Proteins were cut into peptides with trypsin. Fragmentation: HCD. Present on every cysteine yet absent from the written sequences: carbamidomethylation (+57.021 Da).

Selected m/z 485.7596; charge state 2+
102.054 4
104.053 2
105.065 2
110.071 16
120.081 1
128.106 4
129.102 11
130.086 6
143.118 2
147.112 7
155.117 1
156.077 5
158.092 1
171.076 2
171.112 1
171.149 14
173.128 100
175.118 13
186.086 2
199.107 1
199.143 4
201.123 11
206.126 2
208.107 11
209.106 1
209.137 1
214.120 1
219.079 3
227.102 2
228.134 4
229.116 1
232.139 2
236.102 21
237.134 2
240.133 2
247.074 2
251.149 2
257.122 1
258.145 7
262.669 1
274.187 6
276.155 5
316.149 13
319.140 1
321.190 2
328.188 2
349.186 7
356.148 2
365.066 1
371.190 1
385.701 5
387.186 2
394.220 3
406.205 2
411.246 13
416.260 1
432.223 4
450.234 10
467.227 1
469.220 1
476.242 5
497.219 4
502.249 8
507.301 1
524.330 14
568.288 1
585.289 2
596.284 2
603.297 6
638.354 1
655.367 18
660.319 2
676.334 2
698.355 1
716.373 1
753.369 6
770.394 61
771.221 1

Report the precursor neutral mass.
Taking the proton mass 1.00728 off the m/z and then multiplying by 2 gives 969.505 Da.

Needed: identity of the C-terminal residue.
R, arginine.

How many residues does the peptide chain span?
8 residues long.

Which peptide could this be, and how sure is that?
SIDMLHVR
Certainty: 99%

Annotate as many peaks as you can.
m/z 175.118: y1 +R
m/z 274.187: y2 +V
m/z 411.246: y3 +H
m/z 524.330: y4 +L
m/z 262.669: y4²⁺
m/z 655.367: y5 +M
m/z 328.188: y5²⁺
m/z 770.394: y6 +D
m/z 385.701: y6²⁺
m/z 201.123: b2 +SI
m/z 316.149: b3 +D
m/z 158.092: y1-NH3
m/z 394.220: y3-NH3
m/z 507.301: y4-NH3
m/z 753.369: y6-NH3
m/z 173.128: a2
m/z 209.137: internal-HV-CO
m/z 219.079: internal-DM-CO
m/z 229.116: internal-ID
m/z 237.134: internal-HV
m/z 247.074: internal-DM
m/z 251.149: internal-LH
m/z 497.219: internal-DMLH
m/z 104.053: immonium M
m/z 110.071: immonium H